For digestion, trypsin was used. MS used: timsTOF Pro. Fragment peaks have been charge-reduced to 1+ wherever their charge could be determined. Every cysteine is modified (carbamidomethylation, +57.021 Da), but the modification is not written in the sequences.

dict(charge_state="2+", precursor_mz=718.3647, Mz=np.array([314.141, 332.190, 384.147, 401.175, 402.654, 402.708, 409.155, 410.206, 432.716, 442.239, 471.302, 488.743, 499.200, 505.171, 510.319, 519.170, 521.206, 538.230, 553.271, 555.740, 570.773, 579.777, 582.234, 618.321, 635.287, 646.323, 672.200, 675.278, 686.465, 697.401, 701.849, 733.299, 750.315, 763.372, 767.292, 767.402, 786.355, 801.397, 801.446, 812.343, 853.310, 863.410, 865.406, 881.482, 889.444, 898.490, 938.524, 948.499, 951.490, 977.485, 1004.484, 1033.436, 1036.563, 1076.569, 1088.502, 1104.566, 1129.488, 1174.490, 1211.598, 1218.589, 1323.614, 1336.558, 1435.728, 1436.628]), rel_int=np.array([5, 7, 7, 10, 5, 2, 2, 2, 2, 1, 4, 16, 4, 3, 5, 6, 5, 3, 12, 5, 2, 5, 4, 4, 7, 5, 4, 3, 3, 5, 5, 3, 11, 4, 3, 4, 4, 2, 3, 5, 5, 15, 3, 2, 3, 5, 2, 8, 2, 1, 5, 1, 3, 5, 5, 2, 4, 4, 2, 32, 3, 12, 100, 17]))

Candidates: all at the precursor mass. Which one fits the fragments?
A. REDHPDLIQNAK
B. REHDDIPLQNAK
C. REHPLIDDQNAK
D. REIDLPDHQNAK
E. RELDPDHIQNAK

A; REDHPDLIQNAK.

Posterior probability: 99%
Annotation:
  1435.728 precursor
  1218.589 b10
  488.743 b8(2+)
  863.410 b7
  750.315 b6
  401.175 b3
  384.147 b3-NH3
  635.287 b5
  332.190 y3
  521.206 b4-NH3
  898.490 y8
  538.230 b4
  801.446 y7
  733.299 b6-NH3
  881.482 y8-NH3
  442.239 y4-H2O